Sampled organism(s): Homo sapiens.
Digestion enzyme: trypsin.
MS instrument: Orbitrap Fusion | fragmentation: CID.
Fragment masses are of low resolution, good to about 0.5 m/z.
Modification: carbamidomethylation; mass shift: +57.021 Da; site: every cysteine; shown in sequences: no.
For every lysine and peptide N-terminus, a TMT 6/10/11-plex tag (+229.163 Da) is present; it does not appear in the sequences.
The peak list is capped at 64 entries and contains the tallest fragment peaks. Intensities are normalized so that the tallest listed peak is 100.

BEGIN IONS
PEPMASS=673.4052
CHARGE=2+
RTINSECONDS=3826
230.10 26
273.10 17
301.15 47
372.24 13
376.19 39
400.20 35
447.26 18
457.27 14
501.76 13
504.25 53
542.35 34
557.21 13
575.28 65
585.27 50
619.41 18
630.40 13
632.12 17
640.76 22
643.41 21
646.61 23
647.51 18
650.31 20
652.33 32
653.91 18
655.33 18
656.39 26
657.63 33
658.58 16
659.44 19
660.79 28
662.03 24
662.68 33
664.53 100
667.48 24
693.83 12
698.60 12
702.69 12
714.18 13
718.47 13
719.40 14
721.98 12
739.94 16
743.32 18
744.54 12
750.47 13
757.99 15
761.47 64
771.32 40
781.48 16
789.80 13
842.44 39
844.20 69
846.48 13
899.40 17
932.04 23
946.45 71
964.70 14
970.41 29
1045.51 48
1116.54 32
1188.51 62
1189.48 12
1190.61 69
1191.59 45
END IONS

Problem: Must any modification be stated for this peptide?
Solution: No modifications to list.

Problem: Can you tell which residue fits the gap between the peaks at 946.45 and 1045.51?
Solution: Gap of 99.06 observed, consistent with residue mass 99.07 for valine (V).

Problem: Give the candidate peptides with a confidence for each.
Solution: AVGQWAGAK - 0.99

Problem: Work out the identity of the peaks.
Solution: 664.53 [p-H2O++], 946.45 [y7], 575.28 [y4], 761.47 [y5], 504.25 [y3], 585.27 [b4], 1045.51 [y8], 301.15 [b1], 771.32 [b5], 376.19 [y1], 842.44 [b6], 400.20 [b2], 970.41 [b8], 743.32 [a5 or y5-H2O], 447.26 [y2], 273.10 [a1], 899.40 [b7], 457.27 [b3], 372.24 [a2]

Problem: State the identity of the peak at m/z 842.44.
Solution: m/z 842.44 is labelled b6, which refers to the first 6 residues (AVGQWA), charge 1+.

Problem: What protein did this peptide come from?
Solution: GH3 domain-containing protein (GHDC, Q8N2G8), residues 409 to 417.

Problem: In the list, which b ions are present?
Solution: b1, b2, b3, b4, b5, b6, b7 and b8.

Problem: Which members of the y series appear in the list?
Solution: y1, y2, y3, y4, y5, y7 and y8.